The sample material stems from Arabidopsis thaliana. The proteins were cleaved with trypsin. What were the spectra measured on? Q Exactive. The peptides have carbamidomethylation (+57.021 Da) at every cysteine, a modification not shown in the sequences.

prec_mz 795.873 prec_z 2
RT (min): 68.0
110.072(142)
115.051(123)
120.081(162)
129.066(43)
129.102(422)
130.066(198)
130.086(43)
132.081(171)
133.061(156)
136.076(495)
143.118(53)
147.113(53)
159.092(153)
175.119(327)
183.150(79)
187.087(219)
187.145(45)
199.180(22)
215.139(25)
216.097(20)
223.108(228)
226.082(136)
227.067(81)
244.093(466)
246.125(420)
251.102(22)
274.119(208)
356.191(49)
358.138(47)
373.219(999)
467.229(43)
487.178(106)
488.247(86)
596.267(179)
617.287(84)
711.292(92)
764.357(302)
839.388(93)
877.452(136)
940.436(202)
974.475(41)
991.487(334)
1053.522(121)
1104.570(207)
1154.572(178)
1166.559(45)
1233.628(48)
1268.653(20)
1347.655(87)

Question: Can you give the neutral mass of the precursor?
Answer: Neutral mass: 1589.731 Da; formula: (m/z − 1.00728) × 2.

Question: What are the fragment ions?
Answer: 120.08 (imm(F)), 175.12 (y1+), 216.10 (a2+), 226.08 (b2-H2O+), 227.07 (b2-NH3+), 244.09 (b2+), 356.19 (y3-NH3+), 358.14 (b3+), 373.22 (y3+), 487.18 (b4+), 488.25 (y4+), 617.29 (y5+), 764.36 (y6+), 877.45 (y7+), 991.49 (y8+), 1104.57 (y9+), 1347.66 (y11+)

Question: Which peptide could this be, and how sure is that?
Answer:
1) DQNELNLFEDPTR	firm, 99%